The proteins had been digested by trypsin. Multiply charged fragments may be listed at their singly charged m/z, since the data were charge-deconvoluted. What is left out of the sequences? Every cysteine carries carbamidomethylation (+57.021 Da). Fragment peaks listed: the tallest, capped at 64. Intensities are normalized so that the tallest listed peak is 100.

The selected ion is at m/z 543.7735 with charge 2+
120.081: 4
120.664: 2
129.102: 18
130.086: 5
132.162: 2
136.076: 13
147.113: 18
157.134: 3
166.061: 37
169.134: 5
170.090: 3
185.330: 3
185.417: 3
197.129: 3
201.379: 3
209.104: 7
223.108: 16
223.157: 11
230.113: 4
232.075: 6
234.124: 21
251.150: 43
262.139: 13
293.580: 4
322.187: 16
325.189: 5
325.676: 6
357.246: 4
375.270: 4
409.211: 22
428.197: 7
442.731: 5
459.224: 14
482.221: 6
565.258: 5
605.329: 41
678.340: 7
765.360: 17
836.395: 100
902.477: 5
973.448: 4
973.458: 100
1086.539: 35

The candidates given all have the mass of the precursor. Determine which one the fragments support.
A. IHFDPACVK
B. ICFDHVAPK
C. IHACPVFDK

Pick C, IHACPVFDK.

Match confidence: 99%
Matched peaks: imm(F) = 120.081; y1-H2O = 129.102; y1-NH3 = 130.086; y1 = 147.113; int PV-CO = 169.134; int PV = 197.129; int HA = 209.104; a2 = 223.157; int AC = 232.075; b2 = 251.150; y2 = 262.139; b3 = 322.187; y3 = 409.211; int ACPV = 428.197; int PVFD = 459.224; b4 = 482.221; y5 = 605.329; b6 = 678.340; y6 = 765.360; y7 = 836.395; y8 = 973.458; precursor = 1086.539